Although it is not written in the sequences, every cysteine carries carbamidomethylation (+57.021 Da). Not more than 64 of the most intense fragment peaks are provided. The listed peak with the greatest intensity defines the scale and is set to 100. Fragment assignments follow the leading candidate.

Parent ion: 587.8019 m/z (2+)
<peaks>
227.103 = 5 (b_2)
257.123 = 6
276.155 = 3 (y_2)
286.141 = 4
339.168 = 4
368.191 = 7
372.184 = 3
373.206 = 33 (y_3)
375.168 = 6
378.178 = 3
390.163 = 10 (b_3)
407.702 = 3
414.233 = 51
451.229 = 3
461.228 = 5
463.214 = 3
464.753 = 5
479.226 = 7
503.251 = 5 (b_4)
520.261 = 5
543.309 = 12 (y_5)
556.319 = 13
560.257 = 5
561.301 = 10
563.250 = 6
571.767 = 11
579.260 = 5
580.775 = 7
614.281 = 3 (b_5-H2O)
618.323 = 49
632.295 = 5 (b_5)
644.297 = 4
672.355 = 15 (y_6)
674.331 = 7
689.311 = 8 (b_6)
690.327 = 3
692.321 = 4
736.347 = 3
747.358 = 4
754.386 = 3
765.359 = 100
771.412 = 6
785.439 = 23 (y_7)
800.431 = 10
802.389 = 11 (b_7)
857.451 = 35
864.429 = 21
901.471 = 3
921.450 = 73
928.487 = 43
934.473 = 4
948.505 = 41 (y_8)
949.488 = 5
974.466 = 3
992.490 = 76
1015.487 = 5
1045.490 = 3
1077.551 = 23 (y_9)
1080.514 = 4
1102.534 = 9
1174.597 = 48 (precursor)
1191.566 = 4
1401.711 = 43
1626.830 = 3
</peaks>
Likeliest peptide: PEYLEGLPEK, probability 99%
Chemical formula: C54H83N11O18; Theoretical neutral mass: 1173.5918 Da; Explained intensity: 26%; Cleavages seen: 8 of 9

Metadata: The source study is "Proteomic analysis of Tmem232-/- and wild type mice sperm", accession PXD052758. Species sampled: Mus musculus. The sample: material: sperm from caudal epididymis; time: 8 weeks old; multiplexed genotypes: Tmem232 knockout and wild type. Protease for the digest: trypsin. What were the spectra measured on? timsTOF Pro. Processing: isotope clusters collapsed and converted to charge 1; other peaks left as measured.